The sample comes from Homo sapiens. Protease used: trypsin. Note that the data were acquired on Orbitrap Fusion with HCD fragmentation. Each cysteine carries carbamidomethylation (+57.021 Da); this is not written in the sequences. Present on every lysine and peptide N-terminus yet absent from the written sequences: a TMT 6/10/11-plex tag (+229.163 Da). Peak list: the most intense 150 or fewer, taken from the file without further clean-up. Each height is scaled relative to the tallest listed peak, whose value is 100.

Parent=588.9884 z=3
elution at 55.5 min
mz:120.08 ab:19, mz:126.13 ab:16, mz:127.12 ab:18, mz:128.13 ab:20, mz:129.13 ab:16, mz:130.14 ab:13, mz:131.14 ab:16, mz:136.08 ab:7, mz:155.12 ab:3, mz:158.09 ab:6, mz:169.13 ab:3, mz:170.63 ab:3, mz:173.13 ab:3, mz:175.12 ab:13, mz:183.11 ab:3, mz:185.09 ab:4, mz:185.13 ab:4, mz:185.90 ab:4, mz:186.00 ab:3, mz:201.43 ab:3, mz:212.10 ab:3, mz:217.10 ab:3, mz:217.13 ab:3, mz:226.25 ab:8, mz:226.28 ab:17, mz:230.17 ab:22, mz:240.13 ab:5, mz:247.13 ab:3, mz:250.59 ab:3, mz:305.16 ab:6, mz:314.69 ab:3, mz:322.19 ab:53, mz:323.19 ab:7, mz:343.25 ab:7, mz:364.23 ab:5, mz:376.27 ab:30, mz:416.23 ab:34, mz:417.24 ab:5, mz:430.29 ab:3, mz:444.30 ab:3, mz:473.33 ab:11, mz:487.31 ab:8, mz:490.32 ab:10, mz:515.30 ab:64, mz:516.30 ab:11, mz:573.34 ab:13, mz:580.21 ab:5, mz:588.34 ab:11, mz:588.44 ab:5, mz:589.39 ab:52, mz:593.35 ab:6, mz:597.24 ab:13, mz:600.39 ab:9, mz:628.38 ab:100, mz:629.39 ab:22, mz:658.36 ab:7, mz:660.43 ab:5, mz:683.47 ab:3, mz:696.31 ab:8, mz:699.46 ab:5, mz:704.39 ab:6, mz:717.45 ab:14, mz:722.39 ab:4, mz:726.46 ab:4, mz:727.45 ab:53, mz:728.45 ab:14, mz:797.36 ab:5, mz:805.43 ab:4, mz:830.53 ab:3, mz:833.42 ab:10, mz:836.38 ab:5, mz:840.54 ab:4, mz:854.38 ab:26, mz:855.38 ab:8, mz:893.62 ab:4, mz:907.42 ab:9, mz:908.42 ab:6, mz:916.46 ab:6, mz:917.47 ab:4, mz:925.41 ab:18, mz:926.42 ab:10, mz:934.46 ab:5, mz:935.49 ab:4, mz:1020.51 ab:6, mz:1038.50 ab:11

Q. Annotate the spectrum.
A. 120.08 [immonium F] | 126.13 [reporter ion] | 127.12 [reporter ion] | 128.13 [reporter ion] | 129.13 [reporter ion] | 130.14 [reporter ion] | 131.14 [reporter ion] | 158.09 [y1-NH3] | 175.12 [y1] | 185.13 [LA internal] | 230.17 [intact tag] | 305.16 [y2-NH3] | 322.19 [y2] | 323.19 [y2 M+1] | 416.23 [b2] | 417.24 [b2 M+1] | 487.31 [a3] | 515.30 [b3] | 516.30 [b3 M+1] | 580.21 [y4-NH3] | 597.24 [y4] | 600.39 [a4] | 628.38 [b4] | 629.39 [b4 M+1] | 696.31 [y5] | 699.46 [a5] | 727.45 [b5] | 728.45 [b5 M+1] | 797.36 [y6] | 836.38 [y7-H2O] | 840.54 [b6] | 854.38 [y7] | 925.41 [y8] | 926.42 [y8 M+1] | 1038.50 [y9]

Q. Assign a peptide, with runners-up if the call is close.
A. ADVIVLAGTVCDFR
Confidence: confident, 99%